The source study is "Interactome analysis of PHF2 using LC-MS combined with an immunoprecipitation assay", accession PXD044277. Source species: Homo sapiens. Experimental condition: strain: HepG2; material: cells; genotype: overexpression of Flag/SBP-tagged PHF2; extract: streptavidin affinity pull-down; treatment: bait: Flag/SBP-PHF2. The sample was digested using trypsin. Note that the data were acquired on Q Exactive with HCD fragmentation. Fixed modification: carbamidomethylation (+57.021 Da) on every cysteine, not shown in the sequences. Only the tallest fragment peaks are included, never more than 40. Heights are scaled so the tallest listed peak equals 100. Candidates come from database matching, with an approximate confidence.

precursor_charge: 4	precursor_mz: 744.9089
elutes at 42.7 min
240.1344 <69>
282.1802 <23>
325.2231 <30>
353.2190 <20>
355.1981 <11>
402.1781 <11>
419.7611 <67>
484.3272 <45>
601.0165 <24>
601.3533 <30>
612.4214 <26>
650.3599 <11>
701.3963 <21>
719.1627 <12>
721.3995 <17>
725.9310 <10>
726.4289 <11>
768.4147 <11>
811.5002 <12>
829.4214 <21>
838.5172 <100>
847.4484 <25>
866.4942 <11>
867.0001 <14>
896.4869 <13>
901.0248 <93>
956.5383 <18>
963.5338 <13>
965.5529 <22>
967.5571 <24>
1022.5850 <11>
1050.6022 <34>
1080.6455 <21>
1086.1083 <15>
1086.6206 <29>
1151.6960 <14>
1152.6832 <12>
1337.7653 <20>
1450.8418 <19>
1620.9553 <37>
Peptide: no confident match
Precursor neutral mass: 2975.606 Da